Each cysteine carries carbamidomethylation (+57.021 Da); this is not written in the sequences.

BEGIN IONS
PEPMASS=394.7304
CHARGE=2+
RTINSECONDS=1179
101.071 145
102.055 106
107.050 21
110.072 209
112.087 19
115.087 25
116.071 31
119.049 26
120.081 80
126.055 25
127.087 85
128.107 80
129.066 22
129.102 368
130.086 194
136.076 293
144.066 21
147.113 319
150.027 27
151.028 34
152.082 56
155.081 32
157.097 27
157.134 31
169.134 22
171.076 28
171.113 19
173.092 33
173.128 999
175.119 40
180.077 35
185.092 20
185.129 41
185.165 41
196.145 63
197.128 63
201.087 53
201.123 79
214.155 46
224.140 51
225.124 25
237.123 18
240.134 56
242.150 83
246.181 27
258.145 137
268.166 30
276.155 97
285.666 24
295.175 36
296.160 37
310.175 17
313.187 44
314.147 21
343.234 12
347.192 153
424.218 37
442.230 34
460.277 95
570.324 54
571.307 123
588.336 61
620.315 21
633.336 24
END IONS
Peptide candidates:
#1 SLQLAEK: 0.99
Monoisotopic mass: 787.4440 Da; Mass error: +2.9 ppm; Intensity explained: 64%; Cleavages seen: 5 of 6; Specificity: one end was not made by the enzyme; Residues the ladder does not order: S1-L2
Matched peaks: {"101.071": "imm(Q)", "102.055": "imm(E)", "129.102": "y1-H2O+", "130.086": "y1-NH3+", "147.113": "y1+", "157.134": "internal LA-CO", "173.092": "internal AE-CO", "173.128": "a2+", "185.129": "internal LA", "201.087": "internal AE", "201.123": "b2+", "214.155": "internal LQ-CO", "242.150": "internal LQ", "258.145": "y2-H2O+", "276.155": "y2+", "285.666": "y5-H2O++", "313.187": "internal QLA", "347.192": "y3+", "442.230": "internal QLAE", "460.277": "y4+", "570.324": "y5-H2O+", "571.307": "y5-NH3+", "588.336": "y5+"}

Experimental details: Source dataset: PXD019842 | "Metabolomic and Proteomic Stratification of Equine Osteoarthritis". Origin (species): Equus caballus. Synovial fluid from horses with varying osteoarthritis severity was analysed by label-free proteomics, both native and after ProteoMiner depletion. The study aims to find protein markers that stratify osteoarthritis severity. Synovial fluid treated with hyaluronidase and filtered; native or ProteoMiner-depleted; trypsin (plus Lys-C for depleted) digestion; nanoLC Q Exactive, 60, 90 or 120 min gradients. Recorded for this sample: material: synovial fluid; extract: ProteoMiner depleted. Proteins were proteolysed with trypsin. Instrument = Q Exactive.